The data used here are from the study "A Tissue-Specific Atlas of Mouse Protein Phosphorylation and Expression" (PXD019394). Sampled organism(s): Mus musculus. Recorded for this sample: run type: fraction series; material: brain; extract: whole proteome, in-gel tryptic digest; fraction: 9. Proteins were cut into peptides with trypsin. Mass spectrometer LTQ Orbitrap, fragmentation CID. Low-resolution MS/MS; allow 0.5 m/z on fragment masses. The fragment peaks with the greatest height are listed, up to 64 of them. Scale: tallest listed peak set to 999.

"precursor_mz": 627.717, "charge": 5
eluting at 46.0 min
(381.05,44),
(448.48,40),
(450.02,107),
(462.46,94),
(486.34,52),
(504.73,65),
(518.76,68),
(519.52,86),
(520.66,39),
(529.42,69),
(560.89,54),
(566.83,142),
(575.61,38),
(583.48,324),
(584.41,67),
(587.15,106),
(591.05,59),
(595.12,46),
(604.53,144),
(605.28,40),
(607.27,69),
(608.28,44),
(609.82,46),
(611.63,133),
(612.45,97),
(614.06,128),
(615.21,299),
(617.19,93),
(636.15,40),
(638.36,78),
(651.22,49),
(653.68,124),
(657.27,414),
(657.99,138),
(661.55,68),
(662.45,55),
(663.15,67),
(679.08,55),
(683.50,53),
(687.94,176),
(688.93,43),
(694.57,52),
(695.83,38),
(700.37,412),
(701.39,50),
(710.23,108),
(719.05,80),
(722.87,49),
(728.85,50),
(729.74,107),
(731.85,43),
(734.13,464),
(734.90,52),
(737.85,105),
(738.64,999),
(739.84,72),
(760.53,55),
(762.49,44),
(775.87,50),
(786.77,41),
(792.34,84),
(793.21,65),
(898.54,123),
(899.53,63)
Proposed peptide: ALSDHHVYLEGTLLKPNM[+15.9949]VTPGHAC[+57.0215]TQK as its M+1 isotope
P(correct): 0.70
Other contenders: none found
Fragment matches: 657.27 is y18+++, 700.37 is y19+++, 583.48 is b10++, 604.53 is y16+++, 566.83 is y15+++, 898.54 is y8+, 737.85 is y20+++, 462.46 is b8++, 719.05 is b13++, 607.27 is y5+, 899.53 is y8+ isotope